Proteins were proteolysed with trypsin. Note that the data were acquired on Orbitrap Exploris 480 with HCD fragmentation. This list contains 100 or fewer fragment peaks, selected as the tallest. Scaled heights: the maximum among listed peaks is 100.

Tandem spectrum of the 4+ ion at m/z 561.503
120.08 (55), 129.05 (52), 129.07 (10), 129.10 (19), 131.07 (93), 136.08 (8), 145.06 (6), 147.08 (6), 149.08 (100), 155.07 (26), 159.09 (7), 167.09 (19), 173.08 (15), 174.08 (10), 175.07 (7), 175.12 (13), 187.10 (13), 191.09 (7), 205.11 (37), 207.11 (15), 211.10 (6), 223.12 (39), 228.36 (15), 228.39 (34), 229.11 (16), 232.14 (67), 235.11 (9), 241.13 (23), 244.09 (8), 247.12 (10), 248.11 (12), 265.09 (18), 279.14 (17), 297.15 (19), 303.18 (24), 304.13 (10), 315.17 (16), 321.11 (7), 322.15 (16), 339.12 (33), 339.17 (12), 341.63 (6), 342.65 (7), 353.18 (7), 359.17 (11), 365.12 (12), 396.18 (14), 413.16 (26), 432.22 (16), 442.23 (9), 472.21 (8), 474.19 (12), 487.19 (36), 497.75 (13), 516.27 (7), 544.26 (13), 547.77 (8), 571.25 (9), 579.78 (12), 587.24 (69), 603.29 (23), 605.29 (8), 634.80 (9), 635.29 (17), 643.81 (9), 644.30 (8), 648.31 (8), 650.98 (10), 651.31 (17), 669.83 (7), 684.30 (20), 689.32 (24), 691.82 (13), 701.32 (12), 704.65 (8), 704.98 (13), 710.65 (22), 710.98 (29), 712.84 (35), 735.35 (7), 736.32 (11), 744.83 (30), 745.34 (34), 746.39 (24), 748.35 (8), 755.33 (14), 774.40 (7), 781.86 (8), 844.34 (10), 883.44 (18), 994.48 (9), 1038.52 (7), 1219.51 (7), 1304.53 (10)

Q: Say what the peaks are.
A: Imm-W 159.09, y(1) 175.12, y(2) 303.18, b(6)^2 342.65, M[+15.9949]QH internal 413.16, y(3) 432.22, y(6)^2 442.23, b(4) 472.21, DSRD internal 474.19, y(7)-NH3^2 497.75, y(8)^2 579.78, b(5) 587.24, y(9)-H2O^2 634.80, y(9)-NH3^2 635.29, y(9)^2 643.81, b(6) 684.30, y(10)^2 701.32, y(17)^3 710.65, y(11)-CH4SO^2 712.84, y(11)-NH3^2 736.32, y(11)^2 744.83, y(11)^2 iso1 745.34, y(5) 746.39, b(7) 755.33, y(6) 883.44, y(7)-NH3 994.48

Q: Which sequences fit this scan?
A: {"[+42.0106]-ADSRDPASDQM[+15.9949]QHWKEQR": "99%"}

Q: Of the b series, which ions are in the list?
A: b4, b5, b6 and b7.

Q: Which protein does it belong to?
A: Catalase (CAT, P04040, Homo sapiens), residues 2 to 19.

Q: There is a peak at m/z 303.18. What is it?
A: The identity of the m/z 303.18 peak is y(2): the last 2 residues (QR), charge 1+.